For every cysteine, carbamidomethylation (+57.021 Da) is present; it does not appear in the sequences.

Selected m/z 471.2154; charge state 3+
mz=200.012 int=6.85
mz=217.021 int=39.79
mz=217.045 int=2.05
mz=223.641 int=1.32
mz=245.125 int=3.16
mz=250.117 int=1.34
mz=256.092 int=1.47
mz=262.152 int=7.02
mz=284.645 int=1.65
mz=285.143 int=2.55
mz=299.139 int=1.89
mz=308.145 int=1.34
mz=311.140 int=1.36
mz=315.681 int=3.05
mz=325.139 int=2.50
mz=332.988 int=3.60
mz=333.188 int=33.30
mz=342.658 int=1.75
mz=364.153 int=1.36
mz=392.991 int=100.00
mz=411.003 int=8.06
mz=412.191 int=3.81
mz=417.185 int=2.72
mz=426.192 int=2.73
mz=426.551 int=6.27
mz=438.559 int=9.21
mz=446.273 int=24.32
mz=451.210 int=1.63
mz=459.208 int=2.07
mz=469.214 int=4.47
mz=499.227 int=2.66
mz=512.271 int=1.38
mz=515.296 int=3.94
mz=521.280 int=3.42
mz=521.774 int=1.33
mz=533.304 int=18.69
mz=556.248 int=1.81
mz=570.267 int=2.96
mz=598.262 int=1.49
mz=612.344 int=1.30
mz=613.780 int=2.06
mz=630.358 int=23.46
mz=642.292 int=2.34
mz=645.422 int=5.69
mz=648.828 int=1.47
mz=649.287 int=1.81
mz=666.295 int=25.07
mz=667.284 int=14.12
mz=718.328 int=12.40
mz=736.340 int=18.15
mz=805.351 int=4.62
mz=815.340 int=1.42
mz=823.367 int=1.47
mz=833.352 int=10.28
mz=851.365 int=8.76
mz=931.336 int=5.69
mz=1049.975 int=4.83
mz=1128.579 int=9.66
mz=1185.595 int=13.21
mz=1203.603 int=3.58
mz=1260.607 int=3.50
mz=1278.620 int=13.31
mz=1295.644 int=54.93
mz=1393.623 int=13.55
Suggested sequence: QGSGRES(ph)PSLASR - 99%
Mods: phosphorylation on S7
Formula: C52H91N20O24P
Calculated monoisotopic mass: 1410.6253 Da
Mass error: -0.6 ppm
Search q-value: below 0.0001
Protein: Ataxin-2-like protein (ATXN2L, Q8WWM7)
Residues: 333-345
Residues the ladder does not order: G4-E6, S12-R13
Interpreted peaks: {"y4++": 223.641, "a3+": 245.125, "b3-NH3+": 256.092, "y2+": 262.152, "b6-H2O++": 299.139, "b6++": 308.145, "y6++": 315.681, "y3+": 333.188, "b7-H3PO4++": 342.658, "parent-H3PO4+++": 438.559, "y4+": 446.273, "b5-NH3+": 469.214, "y5-H2O+": 515.296, "y10-H3PO4++": 521.280, "y5+": 533.304, "y10++": 570.267, "b6-NH3+": 598.262, "y6-H2O+": 612.344, "y11++": 613.780, "y6+": 630.358, "y12++": 642.292, "y11-H3PO4+": 1128.579, "y12-H3PO4+": 1185.595}

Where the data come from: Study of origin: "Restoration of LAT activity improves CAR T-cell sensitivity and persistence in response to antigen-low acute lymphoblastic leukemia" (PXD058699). Organism(s): Homo sapiens. The proteins had been digested by trypsin. The data come from Q Exactive HF-X. Processing: isotope clusters collapsed and converted to charge 1; other peaks left as measured.